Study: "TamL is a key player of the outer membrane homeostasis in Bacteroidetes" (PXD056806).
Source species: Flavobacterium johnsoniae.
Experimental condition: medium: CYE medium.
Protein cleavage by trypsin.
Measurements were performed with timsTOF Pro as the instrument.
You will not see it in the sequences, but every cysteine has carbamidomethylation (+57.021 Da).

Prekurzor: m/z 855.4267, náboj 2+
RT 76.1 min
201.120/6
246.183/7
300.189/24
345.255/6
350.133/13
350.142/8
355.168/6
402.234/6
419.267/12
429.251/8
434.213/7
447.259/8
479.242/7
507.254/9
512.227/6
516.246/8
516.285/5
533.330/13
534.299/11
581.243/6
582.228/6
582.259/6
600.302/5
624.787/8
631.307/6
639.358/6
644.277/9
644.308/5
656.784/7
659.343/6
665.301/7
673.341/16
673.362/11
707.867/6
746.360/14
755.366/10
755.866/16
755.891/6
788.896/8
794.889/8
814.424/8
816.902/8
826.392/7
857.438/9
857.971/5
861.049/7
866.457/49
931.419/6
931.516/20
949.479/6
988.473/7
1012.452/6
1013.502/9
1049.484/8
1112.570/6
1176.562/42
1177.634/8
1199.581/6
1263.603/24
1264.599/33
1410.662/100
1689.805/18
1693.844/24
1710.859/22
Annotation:
201.120 b2
246.183 y2
300.189 b3
345.255 y3
419.267 a4
429.251 b4-H2O
447.259 b4
507.254 y9 2+
516.285 b5-H2O
533.330 y5
534.299 b5
746.360 y13-H2O 2+
755.366 y13 2+
755.866 y13 2+ isotope
826.392 b7-H2O
866.457 y8
1013.502 y9
1112.570 y10-CH4SO
1176.562 y10
1263.603 y11
1264.599 y11 isotope
1410.662 y12
Possible peptides:
1. SLVFSYM[Oxidation]GFETSVVK [0.99]
Elemental formula: C79H120N16O24S
Monoisotopic mass: 1708.8382 Da
Precursor error: +0.4 ppm
Matched intensity: 53%
Backbone bonds with an ion: 9 of 14
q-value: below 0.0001
Species: Flavobacterium johnsoniae
Precursor neutral mass: 1708.839 Da
Order not fixed by the main ion series: S1-L2, G8-E10, T11-S12, V14-K15